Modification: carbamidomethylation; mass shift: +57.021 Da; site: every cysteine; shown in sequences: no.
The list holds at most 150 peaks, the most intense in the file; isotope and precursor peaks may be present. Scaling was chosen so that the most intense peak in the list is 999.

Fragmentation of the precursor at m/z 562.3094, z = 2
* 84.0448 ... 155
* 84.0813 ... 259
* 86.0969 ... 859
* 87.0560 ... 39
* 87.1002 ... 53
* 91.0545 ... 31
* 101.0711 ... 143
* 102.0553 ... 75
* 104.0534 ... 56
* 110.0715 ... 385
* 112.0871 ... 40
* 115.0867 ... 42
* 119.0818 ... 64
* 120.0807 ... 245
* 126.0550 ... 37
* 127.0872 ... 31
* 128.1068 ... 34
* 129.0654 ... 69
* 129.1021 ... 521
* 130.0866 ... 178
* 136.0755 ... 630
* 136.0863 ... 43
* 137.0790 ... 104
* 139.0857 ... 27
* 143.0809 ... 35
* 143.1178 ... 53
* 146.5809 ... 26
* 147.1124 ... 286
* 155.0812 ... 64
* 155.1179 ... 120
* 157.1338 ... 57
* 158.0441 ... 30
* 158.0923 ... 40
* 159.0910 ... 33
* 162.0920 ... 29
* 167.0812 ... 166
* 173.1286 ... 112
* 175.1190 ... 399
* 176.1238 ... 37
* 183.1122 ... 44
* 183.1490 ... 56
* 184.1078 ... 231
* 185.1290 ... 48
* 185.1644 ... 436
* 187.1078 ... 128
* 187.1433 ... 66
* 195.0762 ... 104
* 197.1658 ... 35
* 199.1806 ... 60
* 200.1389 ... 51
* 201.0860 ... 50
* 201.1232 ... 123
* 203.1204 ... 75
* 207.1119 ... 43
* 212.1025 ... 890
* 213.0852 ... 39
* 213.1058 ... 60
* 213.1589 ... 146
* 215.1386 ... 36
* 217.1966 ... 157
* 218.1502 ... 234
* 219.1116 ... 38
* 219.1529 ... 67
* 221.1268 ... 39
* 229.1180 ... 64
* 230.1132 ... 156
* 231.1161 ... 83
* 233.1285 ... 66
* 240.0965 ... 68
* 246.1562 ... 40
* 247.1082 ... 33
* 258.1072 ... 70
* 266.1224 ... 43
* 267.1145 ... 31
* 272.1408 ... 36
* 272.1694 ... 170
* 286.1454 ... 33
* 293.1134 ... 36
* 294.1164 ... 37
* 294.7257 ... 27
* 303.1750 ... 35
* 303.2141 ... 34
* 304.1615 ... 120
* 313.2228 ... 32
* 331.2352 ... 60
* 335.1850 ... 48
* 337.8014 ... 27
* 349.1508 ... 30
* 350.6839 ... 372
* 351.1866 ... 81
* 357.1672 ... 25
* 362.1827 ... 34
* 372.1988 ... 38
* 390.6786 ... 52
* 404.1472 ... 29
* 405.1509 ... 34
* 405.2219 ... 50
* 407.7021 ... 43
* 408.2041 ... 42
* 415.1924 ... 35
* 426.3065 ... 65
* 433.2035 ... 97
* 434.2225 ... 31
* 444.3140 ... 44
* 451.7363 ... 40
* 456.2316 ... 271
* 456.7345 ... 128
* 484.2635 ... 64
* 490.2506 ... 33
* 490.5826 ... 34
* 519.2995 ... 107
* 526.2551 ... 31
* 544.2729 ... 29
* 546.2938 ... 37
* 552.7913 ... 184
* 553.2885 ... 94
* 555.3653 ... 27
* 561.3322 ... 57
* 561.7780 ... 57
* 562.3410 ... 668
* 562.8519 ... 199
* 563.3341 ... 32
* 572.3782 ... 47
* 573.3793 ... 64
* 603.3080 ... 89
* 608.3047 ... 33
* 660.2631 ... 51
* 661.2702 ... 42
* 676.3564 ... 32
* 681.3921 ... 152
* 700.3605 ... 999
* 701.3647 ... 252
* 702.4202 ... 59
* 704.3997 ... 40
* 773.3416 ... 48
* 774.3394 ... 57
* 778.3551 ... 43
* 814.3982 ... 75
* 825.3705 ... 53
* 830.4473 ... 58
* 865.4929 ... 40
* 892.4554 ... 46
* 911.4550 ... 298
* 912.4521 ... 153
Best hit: VLPNPGLEER
Match confidence: near certain
Elemental formula: C49H82N14O16
Error: +0.8 ppm
Intensity explained: 33%
Bond coverage: 7 of 9
Protein: Sodium-dependent neutral amino acid transporter B(0)AT1 (Slc6a19, Q9D687)
Taxon: Mus musculus
Order not fixed by the main ion series: V1-L2, G6-L7
Fragment annotation:
mz,ion
84.0448,immonium E-H2O
86.0969,immonium L/I
87.0560,immonium N
87.1002,immonium L/I M+1
102.0553,immonium E
112.0871,immonium R-NH3
158.0923,y1-NH3
175.1190,y1
176.1238,y1 M+1
185.1644,a2
213.1589,b2
304.1615,y2
350.6839,y6(2+)
351.1866,y6(2+) M+1
407.7021,y7(2+)
408.2041,y7(2+) M+1
415.1924,y3-H2O
433.2035,y3
456.2316,y8(2+)
456.7345,y8(2+) M+1
603.3080,y5
608.3047,internal PNPGLE
700.3605,y6
701.3647,y6 M+1
814.3982,y7
911.4550,y8
912.4521,y8 M+1

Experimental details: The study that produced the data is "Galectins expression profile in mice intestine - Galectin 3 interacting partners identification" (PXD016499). The sample was sourced from Mus musculus. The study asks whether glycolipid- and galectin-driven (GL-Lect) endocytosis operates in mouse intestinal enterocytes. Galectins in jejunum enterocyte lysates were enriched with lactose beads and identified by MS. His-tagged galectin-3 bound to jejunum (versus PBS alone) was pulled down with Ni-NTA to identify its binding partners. Experimental condition: strain: C57BL/6; material: jejunum enterocytes. The digestion used trypsin. Acquired with HCD fragmentation.